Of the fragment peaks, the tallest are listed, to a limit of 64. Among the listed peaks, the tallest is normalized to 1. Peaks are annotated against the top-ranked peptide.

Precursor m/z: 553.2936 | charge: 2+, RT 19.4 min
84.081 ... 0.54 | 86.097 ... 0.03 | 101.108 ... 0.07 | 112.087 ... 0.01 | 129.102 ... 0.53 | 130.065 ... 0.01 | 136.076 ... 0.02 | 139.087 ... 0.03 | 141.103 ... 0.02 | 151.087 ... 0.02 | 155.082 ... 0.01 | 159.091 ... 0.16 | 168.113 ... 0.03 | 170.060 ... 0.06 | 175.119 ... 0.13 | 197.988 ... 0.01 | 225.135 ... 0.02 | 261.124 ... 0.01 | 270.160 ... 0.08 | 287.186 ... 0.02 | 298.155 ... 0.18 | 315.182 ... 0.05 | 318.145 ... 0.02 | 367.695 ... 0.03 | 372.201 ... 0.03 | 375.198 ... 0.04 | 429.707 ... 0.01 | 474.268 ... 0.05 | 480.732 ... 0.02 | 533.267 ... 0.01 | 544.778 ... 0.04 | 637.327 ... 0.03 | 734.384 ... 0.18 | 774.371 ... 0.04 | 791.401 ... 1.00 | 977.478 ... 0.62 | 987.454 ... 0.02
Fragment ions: [(175.12, "y1 +R"), (375.20, "y3 +AE"), (474.27, "y4 +V"), (637.33, "y5 +Y"), (734.38, "y6 +P"), (367.70, "y6^2+"), (791.40, "y7 +G"), (977.48, "y8 +W"), (315.18, "b2 +KW"), (372.20, "b3 +G"), (774.37, "y7-NH3"), (480.73, "y8-NH3^2+"), (298.16, "b2-NH3"), (101.11, "a1"), (287.19, "a2"), (544.78, "p-NH3^2+"), (155.08, "int. GP"), (261.12, "int. PY"), (318.15, "int. GPY"), (84.08, "Imm-K-NH3"), (112.09, "Imm-R-NH3"), (136.08, "Imm-Y"), (159.09, "Imm-W")]
Top hit: KWGPYVAER - 99%
Modifications: none | Chemical formula: C52H76N14O13 | Error: +0.9 ppm | Intensity explained: 78% | Bond coverage: 7 of 8 | From protein: Mannosyl-oligosaccharide glucosidase (SMACR_02453, A0A8S8ZVH8) | Location: 29-37 | Protein's organism: Sordaria macrospora | Order taken from the database: A7-E8

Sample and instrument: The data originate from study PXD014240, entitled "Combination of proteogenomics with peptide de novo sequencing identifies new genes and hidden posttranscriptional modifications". The biological source of the sample is Sordaria macrospora. Conditions of this sample: strain: R19027 (wild type); genotype: wild type; genome: PRJNA391581; material: mycelium; time: 7 days; medium: BMM liquid medium; method: trypsin digestion, pH 8. The proteins had been digested by trypsin.